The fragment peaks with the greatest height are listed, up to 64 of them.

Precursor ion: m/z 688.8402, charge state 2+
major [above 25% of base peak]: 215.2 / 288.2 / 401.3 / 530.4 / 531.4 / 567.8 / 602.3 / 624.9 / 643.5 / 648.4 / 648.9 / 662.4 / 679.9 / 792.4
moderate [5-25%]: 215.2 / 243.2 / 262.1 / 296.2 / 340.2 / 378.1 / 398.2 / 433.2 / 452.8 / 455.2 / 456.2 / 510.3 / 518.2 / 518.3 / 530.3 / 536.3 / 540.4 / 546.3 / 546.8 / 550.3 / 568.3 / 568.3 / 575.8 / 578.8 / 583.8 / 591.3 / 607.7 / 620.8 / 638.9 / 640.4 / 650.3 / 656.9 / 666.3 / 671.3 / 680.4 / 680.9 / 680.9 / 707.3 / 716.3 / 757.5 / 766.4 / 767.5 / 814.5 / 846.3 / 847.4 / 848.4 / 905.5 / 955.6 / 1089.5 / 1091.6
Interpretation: ELDDM(+15.99)NIEIIR
Match probability: 0.99
Not ruled out: none
Mass error: +0.4 ppm
Explained intensity: 42%
Cleavages seen: 8 of 10
Protein: V-type proton ATPase subunit d (VMA6, P32366)
Residues: 171-181
Organism: Saccharomyces cerevisiae
Observed mass: 1375.666 Da
Peptide ends: one end was not made by the enzyme
Residues the ladder does not order: E1-L2, I10-R11
Peak assignments:
* 215.2 = a2
* 243.2 = b2
* 288.2 = y2
* 340.2 = b3-H2O
* 401.3 = y3
* 452.8 = y7²⁺
* 455.2 = b4-H2O
* 510.3 = y8²⁺
* 530.4 = y4
* 567.8 = y9²⁺
* 602.3 = b5-H2O
* 643.5 = y5
* 679.9 = precursor-H2O²⁺
* 716.3 = b6-H2O
* 757.5 = y6
* 847.4 = b7
* 1089.5 = b9

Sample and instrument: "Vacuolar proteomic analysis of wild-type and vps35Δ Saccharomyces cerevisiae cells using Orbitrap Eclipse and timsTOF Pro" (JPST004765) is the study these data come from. Sample: Saccharomyces cerevisiae. Sample conditions: strain: BY4741; material: isolated vacuoles; genotype: wild type; time: stationary phase. The proteins had been digested by trypsin. MS2 resolution: low (0.5 m/z tolerance).